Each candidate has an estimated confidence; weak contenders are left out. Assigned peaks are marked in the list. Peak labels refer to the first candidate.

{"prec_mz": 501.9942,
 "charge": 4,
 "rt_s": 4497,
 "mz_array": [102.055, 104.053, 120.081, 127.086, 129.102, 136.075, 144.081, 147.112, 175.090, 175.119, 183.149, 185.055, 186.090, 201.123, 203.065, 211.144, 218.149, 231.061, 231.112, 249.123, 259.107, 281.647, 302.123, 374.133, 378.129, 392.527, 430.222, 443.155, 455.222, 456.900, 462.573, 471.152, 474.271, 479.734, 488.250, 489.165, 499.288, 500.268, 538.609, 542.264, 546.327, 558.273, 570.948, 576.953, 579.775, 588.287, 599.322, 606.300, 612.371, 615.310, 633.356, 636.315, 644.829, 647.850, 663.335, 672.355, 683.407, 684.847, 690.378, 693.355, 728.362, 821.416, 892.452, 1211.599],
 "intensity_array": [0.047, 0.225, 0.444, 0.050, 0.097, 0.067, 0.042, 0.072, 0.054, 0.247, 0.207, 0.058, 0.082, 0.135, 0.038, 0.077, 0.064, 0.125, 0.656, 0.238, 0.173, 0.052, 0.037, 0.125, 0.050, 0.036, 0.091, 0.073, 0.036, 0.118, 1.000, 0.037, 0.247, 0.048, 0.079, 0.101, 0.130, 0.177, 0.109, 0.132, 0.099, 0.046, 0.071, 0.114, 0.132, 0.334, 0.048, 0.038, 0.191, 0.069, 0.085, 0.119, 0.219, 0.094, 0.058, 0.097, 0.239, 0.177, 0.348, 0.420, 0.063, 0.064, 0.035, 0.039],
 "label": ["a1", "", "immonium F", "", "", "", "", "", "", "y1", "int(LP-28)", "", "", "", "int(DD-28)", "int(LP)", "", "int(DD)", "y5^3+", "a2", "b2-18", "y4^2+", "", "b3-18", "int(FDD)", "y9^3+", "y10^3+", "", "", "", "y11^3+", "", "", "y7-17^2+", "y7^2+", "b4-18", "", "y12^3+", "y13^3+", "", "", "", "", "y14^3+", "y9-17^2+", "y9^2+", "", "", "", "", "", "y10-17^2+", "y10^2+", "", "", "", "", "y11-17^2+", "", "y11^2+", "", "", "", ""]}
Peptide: EFDDLPLAEQREAC[Carbamidomethyl]RR
Match confidence: near certain, 99%
Also possible: n/a
Mods: carbamidomethylation on C14; Elemental formula: C83H133N27O29S; Error: -0.3 ppm; Explained intensity: 62%; Backbone bonds with an ion: 10 of 15; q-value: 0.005; Taxon: Mus musculus; Precursor neutral mass: 2003.948 Da; Residues whose order the peaks leave open: E1-F2, A8-E9, Q10-R11, A13-R15
Likely interfering peptide: KAEIGIAMGSGTAVAK (3+, m/z 501.94): 147.112 y1, 218.149 y2, 499.288 b5, 546.327 y6, 612.371 b6, 633.356 y7, 683.407 b7, 690.378 y8, 821.416 y9, 892.452 y10

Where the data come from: Origin (species): Mus musculus. The sample: genotype: wild type; material: skeletal muscle; extract: integral membrane fraction (carbonate-extracted); time: adult. Protein cleavage by trypsin.